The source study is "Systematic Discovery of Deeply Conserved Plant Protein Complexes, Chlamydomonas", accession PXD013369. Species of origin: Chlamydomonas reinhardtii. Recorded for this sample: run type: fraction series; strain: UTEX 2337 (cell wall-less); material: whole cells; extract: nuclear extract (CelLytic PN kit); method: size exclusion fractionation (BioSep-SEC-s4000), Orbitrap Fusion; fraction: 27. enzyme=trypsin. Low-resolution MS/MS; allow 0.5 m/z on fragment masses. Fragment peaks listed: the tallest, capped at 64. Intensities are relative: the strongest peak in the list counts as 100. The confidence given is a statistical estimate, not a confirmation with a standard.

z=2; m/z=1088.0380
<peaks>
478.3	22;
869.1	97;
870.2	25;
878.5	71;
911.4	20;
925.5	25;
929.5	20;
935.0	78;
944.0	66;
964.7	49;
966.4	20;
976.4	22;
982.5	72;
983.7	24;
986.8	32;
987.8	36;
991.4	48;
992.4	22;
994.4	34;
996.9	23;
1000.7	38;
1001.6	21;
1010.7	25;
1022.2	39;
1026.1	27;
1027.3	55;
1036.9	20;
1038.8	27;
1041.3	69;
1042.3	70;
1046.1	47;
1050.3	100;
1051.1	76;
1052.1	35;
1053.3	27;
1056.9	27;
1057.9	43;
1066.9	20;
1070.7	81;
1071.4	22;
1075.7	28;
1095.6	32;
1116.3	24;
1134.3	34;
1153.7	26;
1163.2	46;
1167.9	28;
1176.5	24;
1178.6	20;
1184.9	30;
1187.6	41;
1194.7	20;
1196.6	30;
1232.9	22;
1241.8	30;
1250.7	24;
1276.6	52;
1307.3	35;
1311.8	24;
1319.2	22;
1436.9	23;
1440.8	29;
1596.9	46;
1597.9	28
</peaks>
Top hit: ASHSILMELLTDEGVGTMITG, fairly confident, 90%
PTMs: none
Molecular formula: C92H155N23O33S2
Calculated mass: 2174.0599 Da
Intensity explained: 14%
Bond coverage: 6 of 20
Protein: acetylglutamate kinase (CHLRE_01g015000v5, A8HPI1)
Protein positions: 320-340
Marked peaks: 478.3 = b5-H2O+ | 982.5 = b9+ | 983.7 = b9+ M+1 | 1095.6 = b10+ | 1178.6 = b11-H2O+ | 1196.6 = b11+ | 1311.8 = b12+ | 1440.8 = b13+ | 1596.9 = b15+ | 1597.9 = b15+ M+1